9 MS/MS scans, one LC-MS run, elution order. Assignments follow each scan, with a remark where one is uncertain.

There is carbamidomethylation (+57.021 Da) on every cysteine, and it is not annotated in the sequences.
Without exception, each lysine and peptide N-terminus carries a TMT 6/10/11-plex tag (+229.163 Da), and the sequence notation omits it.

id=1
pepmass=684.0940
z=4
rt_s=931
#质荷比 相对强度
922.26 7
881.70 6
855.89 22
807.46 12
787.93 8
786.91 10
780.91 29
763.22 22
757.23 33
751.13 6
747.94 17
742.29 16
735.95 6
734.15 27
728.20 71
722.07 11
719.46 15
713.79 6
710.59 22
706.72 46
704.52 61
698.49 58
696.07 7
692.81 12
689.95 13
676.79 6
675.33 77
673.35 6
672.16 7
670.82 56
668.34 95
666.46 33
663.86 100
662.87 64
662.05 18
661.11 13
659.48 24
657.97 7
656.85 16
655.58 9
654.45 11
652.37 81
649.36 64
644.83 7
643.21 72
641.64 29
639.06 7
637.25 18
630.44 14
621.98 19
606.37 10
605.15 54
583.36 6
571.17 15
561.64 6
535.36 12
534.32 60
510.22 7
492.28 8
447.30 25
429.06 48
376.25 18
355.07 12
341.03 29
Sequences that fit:
#1 M[+15.9949]DPASSGEGRPVSGHTDTTASAK (prob. 0.85)
Mods: oxidation on M1
Calculated mass: 2732.3441 Da
Protein's organism: Homo sapiens
Observed mass: 2732.347 Da
Stretches of unproven order: M1-D2, P3-R10, P11-H15, T16-D17
Fragment annotation: 376.25 y(1); 447.30 y(2); 492.28 b(2); 534.32 y(3); 535.36 y(3) iso1; 571.17 b(3)-H2O or b(15)+++; 605.15 y(4); 643.21 b(17)+++; 751.13 y(13)++; 763.22 b(21)+++; 807.46 y(6); 855.89 b(15)++

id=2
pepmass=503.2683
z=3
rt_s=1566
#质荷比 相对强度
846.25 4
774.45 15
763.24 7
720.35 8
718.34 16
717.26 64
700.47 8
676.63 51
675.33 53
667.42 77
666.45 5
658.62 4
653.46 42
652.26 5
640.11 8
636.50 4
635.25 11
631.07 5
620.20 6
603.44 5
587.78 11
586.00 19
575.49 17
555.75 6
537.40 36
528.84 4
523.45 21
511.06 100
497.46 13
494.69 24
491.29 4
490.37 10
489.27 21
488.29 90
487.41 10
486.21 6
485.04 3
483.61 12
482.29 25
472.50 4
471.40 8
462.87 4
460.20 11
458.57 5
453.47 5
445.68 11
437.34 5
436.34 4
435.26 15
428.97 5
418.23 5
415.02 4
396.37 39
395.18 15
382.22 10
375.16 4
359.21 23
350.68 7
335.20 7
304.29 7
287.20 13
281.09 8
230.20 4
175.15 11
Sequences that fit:
#1 EEFRPNAPYR (prob. 0.90)
Mods: only the fixed ones
Calculated mass: 1506.7782 Da
Protein's organism: Homo sapiens
Observed mass: 1506.783 Da
Stretches of unproven order: P5-A7
Fragment annotation: 175.15 y(1); 359.21 b(1) or y(6)++; 396.37 b(4)++; 418.23 y(3)-NH3; 435.26 y(3); 436.34 y(3) iso1; 437.34 y(7)++; 460.20 a(2); 488.29 b(2); 497.46 precursor-H2O+++; 511.06 y(8)++; 537.40 b(7)++; 575.49 y(9)++; 586.00 b(8)++; 635.25 b(3); 667.42 b(9)++; 717.26 y(6); 718.34 y(6) iso1; 774.45 b(4)-NH3

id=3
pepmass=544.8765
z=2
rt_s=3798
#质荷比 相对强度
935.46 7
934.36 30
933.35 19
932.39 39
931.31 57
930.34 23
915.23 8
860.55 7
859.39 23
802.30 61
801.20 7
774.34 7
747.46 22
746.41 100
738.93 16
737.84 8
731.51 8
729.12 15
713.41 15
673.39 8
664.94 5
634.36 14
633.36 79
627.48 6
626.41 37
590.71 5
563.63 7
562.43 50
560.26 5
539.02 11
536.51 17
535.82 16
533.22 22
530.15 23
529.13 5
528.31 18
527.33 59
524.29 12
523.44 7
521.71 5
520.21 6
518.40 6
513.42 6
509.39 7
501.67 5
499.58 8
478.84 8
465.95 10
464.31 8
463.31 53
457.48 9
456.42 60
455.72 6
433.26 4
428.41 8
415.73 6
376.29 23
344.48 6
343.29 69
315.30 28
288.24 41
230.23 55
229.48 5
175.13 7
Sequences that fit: none found
Observed mass: 1087.738 Da

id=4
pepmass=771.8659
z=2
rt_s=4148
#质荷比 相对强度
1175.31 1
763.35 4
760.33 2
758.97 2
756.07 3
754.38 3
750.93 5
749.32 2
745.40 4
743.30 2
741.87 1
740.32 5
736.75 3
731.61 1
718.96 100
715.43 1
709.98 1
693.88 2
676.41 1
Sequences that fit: not identified
Observed mass: 1541.717 Da

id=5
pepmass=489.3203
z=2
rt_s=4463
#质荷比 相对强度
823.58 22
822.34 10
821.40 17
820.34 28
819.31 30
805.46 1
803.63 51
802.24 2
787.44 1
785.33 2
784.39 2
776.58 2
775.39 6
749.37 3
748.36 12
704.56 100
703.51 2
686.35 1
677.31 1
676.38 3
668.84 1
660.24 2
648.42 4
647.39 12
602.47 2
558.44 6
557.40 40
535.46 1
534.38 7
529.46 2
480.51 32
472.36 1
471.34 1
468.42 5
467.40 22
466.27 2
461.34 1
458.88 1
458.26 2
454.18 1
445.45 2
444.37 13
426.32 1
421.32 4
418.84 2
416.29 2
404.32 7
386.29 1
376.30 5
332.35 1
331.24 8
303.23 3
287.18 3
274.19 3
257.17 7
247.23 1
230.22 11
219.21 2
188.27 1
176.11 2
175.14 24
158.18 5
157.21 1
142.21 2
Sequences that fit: unknown
Observed mass: 976.626 Da

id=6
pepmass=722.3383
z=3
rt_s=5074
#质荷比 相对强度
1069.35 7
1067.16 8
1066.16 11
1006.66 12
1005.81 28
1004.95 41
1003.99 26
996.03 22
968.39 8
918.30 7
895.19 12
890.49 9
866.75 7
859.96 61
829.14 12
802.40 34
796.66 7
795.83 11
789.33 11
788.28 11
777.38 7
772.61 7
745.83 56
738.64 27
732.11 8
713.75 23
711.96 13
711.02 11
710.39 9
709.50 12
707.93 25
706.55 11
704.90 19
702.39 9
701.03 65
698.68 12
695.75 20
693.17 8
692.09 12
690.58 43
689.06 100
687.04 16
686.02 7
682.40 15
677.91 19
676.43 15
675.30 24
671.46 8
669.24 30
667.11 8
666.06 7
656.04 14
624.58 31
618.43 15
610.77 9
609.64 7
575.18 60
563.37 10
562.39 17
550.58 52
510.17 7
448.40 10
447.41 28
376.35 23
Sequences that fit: unknown
Observed mass: 2163.993 Da

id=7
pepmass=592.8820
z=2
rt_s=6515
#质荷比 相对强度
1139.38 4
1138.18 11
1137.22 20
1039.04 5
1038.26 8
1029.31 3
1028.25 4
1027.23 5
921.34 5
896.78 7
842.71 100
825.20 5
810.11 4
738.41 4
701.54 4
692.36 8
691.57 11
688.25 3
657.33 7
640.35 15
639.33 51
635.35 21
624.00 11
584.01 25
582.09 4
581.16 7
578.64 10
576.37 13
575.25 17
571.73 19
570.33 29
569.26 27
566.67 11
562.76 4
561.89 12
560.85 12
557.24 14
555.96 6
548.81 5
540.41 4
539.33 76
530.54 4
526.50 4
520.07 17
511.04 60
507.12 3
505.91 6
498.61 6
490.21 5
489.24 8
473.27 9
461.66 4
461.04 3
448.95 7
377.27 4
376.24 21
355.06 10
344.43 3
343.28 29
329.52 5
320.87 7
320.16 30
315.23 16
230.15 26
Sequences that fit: no confident match
Observed mass: 1183.749 Da

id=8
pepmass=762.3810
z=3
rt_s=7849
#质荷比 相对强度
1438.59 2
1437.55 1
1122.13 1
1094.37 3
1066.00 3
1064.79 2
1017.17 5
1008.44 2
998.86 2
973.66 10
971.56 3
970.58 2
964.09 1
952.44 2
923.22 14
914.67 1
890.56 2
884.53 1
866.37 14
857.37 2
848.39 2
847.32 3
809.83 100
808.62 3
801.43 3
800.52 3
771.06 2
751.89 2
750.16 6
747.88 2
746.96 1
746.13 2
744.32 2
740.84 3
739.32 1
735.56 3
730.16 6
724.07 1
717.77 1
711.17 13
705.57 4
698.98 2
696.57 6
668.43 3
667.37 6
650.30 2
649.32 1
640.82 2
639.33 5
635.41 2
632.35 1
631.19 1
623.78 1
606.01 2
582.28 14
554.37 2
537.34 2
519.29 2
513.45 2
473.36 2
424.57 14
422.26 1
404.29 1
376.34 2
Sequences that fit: not identified
Observed mass: 2284.121 Da

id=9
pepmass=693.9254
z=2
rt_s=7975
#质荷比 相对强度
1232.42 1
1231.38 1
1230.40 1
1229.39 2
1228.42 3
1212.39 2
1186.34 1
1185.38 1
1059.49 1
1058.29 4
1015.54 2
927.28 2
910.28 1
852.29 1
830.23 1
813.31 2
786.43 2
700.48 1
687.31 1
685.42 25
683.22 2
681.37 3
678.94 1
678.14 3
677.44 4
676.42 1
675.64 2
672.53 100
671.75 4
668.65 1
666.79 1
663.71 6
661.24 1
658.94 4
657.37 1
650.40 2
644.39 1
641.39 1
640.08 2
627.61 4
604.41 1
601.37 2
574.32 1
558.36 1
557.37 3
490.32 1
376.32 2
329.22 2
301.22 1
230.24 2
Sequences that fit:
#1 VTQEPRAK (prob. 0.35)
Observed mass: 1385.836 Da
Fragment annotation: none made

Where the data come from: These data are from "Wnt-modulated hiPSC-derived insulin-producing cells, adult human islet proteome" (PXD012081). Taxon: Homo sapiens. Conditions of this sample: run type: fraction series; material: hiPSC-derived pancreatic endocrine cells and adult pancreatic islets (mixed in TMT pool); extract: basic pH reversed-phase peptide fraction. Cleaved with trypsin. For these measurements the instrument was Orbitrap Fusion and fragmentation was done by CID. Fragment tolerance: 0.5 m/z.